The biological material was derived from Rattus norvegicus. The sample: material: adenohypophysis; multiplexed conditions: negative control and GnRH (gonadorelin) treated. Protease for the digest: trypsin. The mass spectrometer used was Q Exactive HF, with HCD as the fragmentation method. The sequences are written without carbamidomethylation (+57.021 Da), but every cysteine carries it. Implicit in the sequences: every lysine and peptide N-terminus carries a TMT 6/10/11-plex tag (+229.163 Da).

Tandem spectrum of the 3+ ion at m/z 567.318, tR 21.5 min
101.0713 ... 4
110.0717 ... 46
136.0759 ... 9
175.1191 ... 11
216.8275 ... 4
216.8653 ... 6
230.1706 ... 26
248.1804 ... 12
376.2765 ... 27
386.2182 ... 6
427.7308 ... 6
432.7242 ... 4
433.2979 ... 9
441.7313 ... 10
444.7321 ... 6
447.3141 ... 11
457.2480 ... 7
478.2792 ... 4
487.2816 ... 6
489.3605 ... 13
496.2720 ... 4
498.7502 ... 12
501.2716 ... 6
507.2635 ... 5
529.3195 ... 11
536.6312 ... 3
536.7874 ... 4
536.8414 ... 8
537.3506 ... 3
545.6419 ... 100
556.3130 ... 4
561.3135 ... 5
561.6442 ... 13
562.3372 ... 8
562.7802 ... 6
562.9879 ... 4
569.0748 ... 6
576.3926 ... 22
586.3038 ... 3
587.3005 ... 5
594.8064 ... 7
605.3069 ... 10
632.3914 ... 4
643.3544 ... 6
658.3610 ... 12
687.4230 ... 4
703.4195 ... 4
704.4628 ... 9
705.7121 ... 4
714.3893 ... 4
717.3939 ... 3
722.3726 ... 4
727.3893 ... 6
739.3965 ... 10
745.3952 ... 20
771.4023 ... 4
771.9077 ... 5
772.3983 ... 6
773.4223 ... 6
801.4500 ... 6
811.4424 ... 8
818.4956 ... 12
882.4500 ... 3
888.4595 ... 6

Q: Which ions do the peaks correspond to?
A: 110.0717 = immonium H; 376.2765 = y1; 230.1706 = tag ion; 576.3926 = y3; 745.3952 = b5; 489.3605 = y2; 561.6442 = precursor-NH3+++; 498.7502 = b7++; 658.3610 = b4; 818.4956 = y5; 529.3195 = b3; 441.7313 = b6++; 727.3893 = b5-H2O; 562.7802 = b8++; 561.3135 = precursor-H2O+++; 432.7242 = b6-H2O++; 478.2792 = y6++; 101.0713 = immonium Q; 687.4230 = y4-NH3; 717.3939 = a5; 882.4500 = b6

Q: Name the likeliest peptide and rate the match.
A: ALDESHNQSLK (confidence 0.99)

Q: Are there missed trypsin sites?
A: No missed cleavages.

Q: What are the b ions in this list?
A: b3, b4, b5, b6, b7 and b8.